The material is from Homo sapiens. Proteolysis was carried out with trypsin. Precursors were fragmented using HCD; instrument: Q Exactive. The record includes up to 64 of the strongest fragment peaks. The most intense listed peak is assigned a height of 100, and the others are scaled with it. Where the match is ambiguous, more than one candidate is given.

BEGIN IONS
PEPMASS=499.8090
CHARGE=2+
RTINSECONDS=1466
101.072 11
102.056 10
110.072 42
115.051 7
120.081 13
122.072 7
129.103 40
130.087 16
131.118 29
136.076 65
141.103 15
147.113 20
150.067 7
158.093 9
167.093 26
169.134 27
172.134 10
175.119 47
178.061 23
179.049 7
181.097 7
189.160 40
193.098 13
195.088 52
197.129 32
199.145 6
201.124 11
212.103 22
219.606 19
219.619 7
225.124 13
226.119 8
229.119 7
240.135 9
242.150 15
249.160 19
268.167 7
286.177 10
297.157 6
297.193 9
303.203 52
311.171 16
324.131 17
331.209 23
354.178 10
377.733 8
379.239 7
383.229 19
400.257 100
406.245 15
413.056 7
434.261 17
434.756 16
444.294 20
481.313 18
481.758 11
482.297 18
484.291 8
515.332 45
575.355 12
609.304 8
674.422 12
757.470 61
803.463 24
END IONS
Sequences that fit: {"LQK[GG]ALGVR": "99%"}
Modifications: a diglycine remnant of ubiquitin on K3 | Calculated monoisotopic mass: 997.6033 Da | Precursor error: +0.2 ppm | Share of listed intensity explained: 21% | Cleavages seen: 5 of 7 | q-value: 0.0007
Annotated peaks: 757.470 y6+ | 175.119 y1+ | 515.332 y5+ | 331.209 y3+ | 444.294 y4+ | 434.756 y7-NH3++ | 242.150 b2+ | 225.124 b2-NH3+ | 101.072 immonium Q | 158.093 y1-NH3+ | 484.291 b3+ | 379.239 y6++